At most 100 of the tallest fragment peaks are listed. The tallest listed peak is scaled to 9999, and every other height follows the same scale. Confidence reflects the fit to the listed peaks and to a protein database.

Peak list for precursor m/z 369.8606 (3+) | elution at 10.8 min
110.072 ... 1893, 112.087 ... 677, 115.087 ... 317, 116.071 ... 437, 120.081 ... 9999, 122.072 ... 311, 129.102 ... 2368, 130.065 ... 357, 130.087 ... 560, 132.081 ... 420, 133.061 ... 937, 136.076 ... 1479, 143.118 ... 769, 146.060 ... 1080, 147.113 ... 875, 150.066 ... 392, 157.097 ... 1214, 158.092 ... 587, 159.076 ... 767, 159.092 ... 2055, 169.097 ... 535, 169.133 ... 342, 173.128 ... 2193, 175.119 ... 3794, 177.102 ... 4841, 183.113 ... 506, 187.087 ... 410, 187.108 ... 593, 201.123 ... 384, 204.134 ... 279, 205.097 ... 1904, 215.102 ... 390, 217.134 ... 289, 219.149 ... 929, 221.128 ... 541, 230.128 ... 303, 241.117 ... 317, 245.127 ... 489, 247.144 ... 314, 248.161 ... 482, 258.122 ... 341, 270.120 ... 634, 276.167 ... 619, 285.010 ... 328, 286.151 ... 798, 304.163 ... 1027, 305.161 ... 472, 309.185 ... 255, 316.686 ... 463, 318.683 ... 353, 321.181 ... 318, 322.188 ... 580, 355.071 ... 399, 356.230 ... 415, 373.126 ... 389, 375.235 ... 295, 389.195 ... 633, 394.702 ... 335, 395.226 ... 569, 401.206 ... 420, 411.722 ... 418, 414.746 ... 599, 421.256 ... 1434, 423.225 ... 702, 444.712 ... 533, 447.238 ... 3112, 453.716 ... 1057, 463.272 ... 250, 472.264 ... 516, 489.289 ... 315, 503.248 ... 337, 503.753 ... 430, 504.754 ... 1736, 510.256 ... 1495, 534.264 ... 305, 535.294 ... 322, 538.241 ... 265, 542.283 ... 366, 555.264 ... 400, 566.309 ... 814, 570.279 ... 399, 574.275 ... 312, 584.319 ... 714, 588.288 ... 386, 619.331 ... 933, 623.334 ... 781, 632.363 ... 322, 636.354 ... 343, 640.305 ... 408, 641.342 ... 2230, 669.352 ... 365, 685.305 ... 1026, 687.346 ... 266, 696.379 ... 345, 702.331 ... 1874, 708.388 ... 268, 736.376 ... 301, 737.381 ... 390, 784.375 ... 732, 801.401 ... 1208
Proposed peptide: VDAWFGTRR - secure
Modifications: none
Elemental formula: C50H74N16O13
Calculated mass: 1106.5621 Da
Bond coverage: 6 of 8
Order not fixed by the main ion series: G6-R8
Assignments: 175.119 y1; 489.289 y4; 636.354 y5; 318.683 y5^2; 411.722 y6^2; 447.238 y7^2; 504.754 y8^2; 215.102 b2; 158.092 y1-NH3; 472.264 y4-NH3; 619.331 y5-NH3; 187.108 a2; 112.087 immonium R-NH3; 120.081 immonium F; 159.092 immonium W

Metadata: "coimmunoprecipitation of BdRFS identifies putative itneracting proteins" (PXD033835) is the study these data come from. Source organism: Brachypodium distachyon. Sample details: material: leaf; health: healthy; extract: co-immunoprecipitation eluate, in-gel trypsin digest. Digestion of the proteins employed trypsin. The instrument in this experiment was Q Exactive HF; ions were fragmented by HCD.